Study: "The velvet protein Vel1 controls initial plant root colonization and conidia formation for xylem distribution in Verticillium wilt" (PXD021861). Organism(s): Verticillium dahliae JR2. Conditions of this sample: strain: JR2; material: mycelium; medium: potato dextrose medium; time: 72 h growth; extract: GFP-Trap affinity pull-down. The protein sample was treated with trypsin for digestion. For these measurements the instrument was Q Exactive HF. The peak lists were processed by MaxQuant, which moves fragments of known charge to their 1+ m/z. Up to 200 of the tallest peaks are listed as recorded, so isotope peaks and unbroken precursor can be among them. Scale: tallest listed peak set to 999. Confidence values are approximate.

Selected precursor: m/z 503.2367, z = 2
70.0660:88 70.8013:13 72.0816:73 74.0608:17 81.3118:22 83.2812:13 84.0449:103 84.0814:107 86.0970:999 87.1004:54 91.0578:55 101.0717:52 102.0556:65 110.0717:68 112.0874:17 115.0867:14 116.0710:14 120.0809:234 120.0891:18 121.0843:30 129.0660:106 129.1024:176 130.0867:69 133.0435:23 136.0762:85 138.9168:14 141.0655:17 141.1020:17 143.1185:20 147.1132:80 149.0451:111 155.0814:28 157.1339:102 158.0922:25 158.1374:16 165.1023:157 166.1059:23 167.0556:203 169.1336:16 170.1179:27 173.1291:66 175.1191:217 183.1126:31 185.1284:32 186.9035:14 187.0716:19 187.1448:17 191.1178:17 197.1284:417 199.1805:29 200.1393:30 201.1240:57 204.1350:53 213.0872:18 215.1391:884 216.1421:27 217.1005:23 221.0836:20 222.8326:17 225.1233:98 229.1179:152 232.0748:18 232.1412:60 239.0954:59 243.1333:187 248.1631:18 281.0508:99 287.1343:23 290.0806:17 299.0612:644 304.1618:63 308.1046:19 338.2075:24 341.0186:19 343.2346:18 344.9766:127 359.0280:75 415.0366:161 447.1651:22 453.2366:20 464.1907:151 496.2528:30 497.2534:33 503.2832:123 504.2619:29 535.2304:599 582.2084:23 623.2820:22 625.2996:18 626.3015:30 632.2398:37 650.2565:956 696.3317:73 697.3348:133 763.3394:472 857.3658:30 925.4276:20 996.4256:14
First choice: EIIDAC[Carbamidomethyl]ER [99%]
PTMs: carbamidomethylation on C6
Formula: C40H68N12O16S
Calculated mass: 1004.4597 Da
Bonds covered: 6 of 7
Precursor neutral mass: 1004.459 Da
Identified fragments: 84.0449: Imm-E-H2O; 86.0970: Imm-L/I; 87.1004: Imm-L/I 13C; 102.0556: a(1); 112.0874: Imm-R-NH3; 133.0435: Imm-C(cam); 158.0922: y(1)-NH3; 175.1191: y(1); 187.0716: internal-DA; 201.1240: internal-ID-CO; 215.1391: a(2); 216.1421: a(2) 13C; 225.1233: b(2)-H2O; 229.1179: internal-ID; 232.0748: internal-AC[Carbamidomethyl]; 243.1333: b(2); 287.1343: y(2)-NH3; 290.0806: internal-C[Carbamidomethyl]E; 304.1618: y(2); 338.2075: b(3)-H2O; 447.1651: y(3)-NH3; 453.2366: b(4)-H2O; 464.1907: y(3); 535.2304: y(4); 632.2398: y(5)-H2O; 650.2565: y(5); 763.3394: y(6)